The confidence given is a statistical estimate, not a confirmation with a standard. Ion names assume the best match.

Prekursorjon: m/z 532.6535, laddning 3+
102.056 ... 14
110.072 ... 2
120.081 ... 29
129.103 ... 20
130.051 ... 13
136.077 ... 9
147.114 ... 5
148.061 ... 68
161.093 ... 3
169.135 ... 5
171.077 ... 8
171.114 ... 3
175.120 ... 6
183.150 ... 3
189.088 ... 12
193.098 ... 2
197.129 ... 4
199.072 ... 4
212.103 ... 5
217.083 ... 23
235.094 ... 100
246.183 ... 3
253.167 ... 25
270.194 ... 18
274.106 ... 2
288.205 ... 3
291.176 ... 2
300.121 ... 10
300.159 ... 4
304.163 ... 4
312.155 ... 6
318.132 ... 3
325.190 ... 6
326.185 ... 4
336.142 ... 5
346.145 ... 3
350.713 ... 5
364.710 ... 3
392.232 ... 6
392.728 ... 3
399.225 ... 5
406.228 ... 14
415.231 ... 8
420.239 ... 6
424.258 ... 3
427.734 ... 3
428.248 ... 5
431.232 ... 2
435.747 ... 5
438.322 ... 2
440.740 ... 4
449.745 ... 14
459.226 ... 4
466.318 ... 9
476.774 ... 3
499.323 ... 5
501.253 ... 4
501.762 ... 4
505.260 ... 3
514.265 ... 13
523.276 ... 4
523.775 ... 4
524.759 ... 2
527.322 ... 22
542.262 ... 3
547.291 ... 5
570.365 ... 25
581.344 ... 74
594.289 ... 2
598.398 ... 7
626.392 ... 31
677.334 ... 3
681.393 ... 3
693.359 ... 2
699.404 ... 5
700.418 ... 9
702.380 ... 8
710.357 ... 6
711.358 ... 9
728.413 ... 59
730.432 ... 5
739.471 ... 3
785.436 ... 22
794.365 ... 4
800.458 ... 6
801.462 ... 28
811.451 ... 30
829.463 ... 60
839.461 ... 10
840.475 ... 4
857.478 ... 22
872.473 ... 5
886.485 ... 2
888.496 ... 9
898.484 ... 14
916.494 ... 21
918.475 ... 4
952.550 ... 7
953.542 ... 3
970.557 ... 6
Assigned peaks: y1 +K at 147.11, y2 +V at 246.18, y5 +PNI at 570.37, y6 +E at 699.40, y7 +T at 800.46, y8 +G at 857.48, y9 +L at 970.56, b4 at 428.25, b5 +V at 527.32, b6 +V at 626.39, b7 +L at 739.47, y1-H2O at 129.10, y6-H2O at 681.39, y8-H2O at 839.46, y8-H2O^2 at 420.24, y9-H2O at 952.55, y9-NH3 at 953.54, y9-H2O^2 at 476.77, a5 at 499.32, a6 at 598.40, imm. E at 102.06
Best candidate: KVAEVVLGTEPNIVK
Confidence in the match: very likely, 90%
Next best: none in contention
Mods: none
Theoretical neutral mass: 1594.9294 Da
Precursor error: +5.8 ppm
Matched intensity: 19%
Cleavages seen: 9 of 14
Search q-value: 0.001
Protein: CO-methylating acetyl-CoA synthase corrinoid iron-sulfur protein small subunit /acetyl-CoA decarbonylase/synthase delta subunit (SAMN02745219_00977, A0A1M6DMW6)
Position in protein: 13-27
Precursor neutral mass: 1594.939 Da
Residues whose order the peaks leave open: K1-E4, P11-I13

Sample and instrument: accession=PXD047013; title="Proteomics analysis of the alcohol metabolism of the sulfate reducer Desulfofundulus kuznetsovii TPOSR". The sample under study is from Desulfofundulus sp. TPOSR. The sample: strain: TPOSR (DSM 110707); genome: GCF_011393055.1; material: cells; treatment: methanol (20 mM) as electron donor; time: mid-exponential phase. The peptides result from digestion with trypsin. Instrument: Orbitrap Exploris 480 (fragmentation by HCD).